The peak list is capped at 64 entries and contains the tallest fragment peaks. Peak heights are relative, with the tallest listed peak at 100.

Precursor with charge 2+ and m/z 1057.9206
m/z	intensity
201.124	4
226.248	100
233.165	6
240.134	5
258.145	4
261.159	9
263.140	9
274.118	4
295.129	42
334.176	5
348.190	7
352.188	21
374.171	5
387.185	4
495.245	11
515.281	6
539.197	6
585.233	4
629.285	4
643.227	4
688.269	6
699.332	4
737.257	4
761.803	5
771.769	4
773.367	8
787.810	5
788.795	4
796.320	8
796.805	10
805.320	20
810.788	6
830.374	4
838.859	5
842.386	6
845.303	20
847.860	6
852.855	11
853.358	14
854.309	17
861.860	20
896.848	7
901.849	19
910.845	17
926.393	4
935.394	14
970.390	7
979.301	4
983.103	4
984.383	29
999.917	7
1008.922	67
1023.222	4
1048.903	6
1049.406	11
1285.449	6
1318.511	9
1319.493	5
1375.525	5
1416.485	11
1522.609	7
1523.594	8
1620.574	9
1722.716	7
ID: KEEKEES(ph)DDDMGFSLFE (90%)
Modified residues: phosphorylation on S7; Precursor mass error: +9.0 ppm; Backbone bonds with an ion: 11 of 16; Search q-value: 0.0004; Observed mass: 2113.827 Da; Residues whose order the peaks leave open: K1-E2, S7-D10
What each peak is: y2 at 295.13 | y4 at 495.25 | y6 at 699.33 | y7 at 830.37 | b2 at 258.15 | b3 at 387.19 | b4 at 515.28 | b6 at 773.37 | b10 at 1285.45 | b10^2 at 643.23 | b11 at 1416.49 | b12^2 at 737.26 | b13 at 1620.57 | b13^2 at 810.79 | b14^2 at 854.31 | b15^2 at 910.85 | b16^2 at 984.38 | b2-H2O at 240.13 | b7-H3PO4 at 842.39 | b11-H3PO4 at 1318.51 | b12-H3PO4 at 1375.53 | b12-H3PO4^2 at 688.27 | b13-H3PO4 at 1522.61 | b13-H3PO4^2 at 761.80 | b14-H3PO4^2 at 805.32 | b14-H2O^2 at 845.30 | b15-H3PO4 at 1722.72 | b15-H3PO4^2 at 861.86 | b15-H2O^2 at 901.85 | b16-H3PO4^2 at 935.39 | precursor-H3PO4^2 at 1008.92 | precursor-H2O^2 at 1048.90 | precursor-NH3^2 at 1049.41 | internal-SL at 201.12 | internal-LF-CO at 233.17 | internal-LF at 261.16 | internal-FSL at 348.19

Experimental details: In terms of species, the sample is from Arabidopsis thaliana. Recorded for this sample: strain: Col-0; genotype: wild type; material: root; treatment: abscisic acid (ABA); dose: 50 µM; time: 0 min; extract: phosphopeptide enrichment (HAMMOC). Proteins were cut into peptides with trypsin. Acquired on Q Exactive with HCD.